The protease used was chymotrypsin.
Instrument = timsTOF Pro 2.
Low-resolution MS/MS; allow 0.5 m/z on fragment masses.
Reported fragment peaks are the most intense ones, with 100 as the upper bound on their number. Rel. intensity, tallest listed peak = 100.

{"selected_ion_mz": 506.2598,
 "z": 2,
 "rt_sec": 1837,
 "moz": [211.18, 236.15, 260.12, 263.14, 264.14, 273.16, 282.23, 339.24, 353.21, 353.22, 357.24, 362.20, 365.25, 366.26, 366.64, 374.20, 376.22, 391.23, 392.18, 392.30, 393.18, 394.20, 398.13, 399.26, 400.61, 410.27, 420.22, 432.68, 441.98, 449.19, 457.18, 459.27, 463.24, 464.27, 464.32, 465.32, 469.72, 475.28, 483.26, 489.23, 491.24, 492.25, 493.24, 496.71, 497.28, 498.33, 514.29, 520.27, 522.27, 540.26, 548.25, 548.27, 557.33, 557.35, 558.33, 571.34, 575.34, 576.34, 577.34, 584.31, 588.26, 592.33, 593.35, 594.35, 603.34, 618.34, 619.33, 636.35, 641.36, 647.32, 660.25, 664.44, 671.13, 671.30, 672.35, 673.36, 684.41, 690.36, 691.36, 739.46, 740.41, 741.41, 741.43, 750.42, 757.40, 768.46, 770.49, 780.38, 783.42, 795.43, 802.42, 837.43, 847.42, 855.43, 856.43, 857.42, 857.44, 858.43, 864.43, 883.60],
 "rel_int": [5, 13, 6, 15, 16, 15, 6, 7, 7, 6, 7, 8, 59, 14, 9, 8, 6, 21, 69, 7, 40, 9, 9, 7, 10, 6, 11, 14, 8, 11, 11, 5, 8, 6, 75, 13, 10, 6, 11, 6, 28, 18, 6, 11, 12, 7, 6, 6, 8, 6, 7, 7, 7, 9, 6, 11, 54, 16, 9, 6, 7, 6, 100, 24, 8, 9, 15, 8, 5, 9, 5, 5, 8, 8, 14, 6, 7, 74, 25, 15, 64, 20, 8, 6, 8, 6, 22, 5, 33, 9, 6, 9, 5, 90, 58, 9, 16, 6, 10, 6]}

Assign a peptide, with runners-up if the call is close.
GVDFEVKAF
Reliability: secure
Also possible: n/a

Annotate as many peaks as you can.
365.25 y3
464.32 y4
593.35 y5
740.41 y6
855.43 y7
548.25 b5
647.32 b6
837.43 y7-18
757.40 b7-18
391.23 a4
520.27 a5
619.33 a6
497.28 precursor-18^2
366.26 y3 isotope
465.32 y4 isotope
594.35 y5 isotope
741.41 y6 isotope
856.43 y7 isotope

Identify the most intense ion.
Peak at m/z 593.35, assigned y5: the last 5 residues (EVKAF), charge 1+.